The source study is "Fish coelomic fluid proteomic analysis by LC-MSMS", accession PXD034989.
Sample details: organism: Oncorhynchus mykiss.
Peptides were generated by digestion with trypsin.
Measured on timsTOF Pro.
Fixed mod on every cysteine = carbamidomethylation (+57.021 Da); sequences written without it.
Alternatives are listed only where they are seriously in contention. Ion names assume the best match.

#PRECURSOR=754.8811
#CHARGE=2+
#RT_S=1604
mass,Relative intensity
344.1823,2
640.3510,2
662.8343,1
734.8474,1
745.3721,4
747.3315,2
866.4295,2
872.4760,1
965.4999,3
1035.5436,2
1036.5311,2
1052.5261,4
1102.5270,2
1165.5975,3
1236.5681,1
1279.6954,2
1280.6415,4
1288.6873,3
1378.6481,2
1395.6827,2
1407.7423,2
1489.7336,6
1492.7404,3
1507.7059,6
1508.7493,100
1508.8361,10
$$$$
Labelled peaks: 872.4760 [y7], 1035.5436 [y8], 1280.6415 [y11], 1395.6827 [y12], 1378.6481 [y12-17], 747.3315 [b7-18], 1508.7493 [precursor]
Putative peptide: IDTGSYQVHVSFR
Confidence: 90%
PTMs: none; Monoisotopic mass: 1507.7419 Da; Mass error: +3.8 ppm; Intensity explained: 65%; Cleavages seen: 4 of 12; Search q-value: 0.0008; Neutral mass: 1507.748 Da; Stretches of unproven order: T3-S5, Q7-R13